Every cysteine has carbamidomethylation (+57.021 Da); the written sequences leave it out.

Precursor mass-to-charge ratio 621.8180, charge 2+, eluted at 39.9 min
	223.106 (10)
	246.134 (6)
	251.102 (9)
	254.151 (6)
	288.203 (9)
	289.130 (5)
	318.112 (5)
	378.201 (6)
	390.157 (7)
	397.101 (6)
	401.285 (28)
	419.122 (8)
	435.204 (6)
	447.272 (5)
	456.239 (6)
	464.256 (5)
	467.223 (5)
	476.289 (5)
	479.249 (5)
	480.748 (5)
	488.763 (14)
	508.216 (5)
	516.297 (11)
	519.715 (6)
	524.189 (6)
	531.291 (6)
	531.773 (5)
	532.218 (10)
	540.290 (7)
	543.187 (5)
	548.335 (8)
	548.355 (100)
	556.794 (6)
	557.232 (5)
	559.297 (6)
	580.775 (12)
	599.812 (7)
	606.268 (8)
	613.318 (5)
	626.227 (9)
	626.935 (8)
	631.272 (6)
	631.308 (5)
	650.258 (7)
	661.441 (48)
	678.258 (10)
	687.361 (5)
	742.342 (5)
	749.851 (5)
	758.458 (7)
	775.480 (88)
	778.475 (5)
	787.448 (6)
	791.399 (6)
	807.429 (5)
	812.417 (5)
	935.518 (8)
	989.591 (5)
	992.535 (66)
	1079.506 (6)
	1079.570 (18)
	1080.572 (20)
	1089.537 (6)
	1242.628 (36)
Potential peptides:
  YSGCNLFLLR [0.99]
Modifications: only the fixed ones
Chemical formula: C56H87N15O15S
Calculated mass: 1241.6227 Da
Explained intensity: 61%
From protein: MobA-like NTP transferase domain protein (CCNA_01211, A0A0H3C7K8)
Position in protein: 186-195
Order taken from the database: L9-R10
Peak assignments:
223.106,a2
251.102,b2
288.203,y2
401.285,y3
531.291,y9-H2O 2+
531.773,y9-NH3 2+
540.290,y9 2+
548.355,y4
661.441,y5
678.258,b6-NH3
758.458,y6-NH3
775.480,y6
935.518,y7
992.535,y8
1079.570,y9
1080.572,y9 isotope
1242.628,precursor

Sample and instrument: The specimen is from Caulobacter vibrioides NA1000. Sample conditions: strain: NA1000; material: whole cells. Protease: trypsin. These spectra were measured on timsTOF Pro.